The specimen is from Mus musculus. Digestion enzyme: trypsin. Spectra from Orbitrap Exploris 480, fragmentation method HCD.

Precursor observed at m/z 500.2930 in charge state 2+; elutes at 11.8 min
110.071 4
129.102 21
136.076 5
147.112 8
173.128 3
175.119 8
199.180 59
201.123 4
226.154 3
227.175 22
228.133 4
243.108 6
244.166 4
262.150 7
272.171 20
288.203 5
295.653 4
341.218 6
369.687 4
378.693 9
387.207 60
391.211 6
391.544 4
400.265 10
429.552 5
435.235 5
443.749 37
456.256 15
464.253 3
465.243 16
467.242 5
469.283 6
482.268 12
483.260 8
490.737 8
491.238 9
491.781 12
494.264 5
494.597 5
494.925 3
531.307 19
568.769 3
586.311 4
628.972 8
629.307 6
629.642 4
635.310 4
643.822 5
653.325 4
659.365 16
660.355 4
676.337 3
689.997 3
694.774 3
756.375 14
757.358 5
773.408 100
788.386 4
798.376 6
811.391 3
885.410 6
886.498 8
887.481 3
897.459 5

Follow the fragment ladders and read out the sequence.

The neutral mass is 998.571 Da for the 2+ precursor at m/z 500.2930.

y ions read from the C-terminal end; the starting point is water plus a proton (19.018):
y1 175.119: +156.101 = R
y2 272.171: +97.052 = P
y3 400.265: +128.094 = K
y4 531.307: +131.042 = M
y5 659.365: +128.058 = Q
y6 773.408: +114.043 = N
y7 886.498: +113.090 = L/I
Between the last y ion and the whole peptide (MH+): 113.08 = L/I

b series, N-terminal residue first, counted from a proton (1.007):
b2 227.175: +226.168 = perhaps L/I + L/I
b3 341.218: +114.043 = N

Matched to IINQMKPR, 998.570 Da calc. Telling L from I takes more than these masses.

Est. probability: 0.99
What each peak is:
mz,ion
175.12,y_1
272.17,y_2
400.27,y_3
531.31,y_4
659.37,y_5
773.41,y_6
387.21,y_6++
886.50,y_7
443.75,y_7++
227.18,b_2
341.22,b_3
756.38,y_6-NH3
378.69,y_6-NH3++
435.24,y_7-NH3++
199.18,a_2
491.78,parent-NH3++
226.15,internal KP
228.13,internal IN
243.11,internal NQ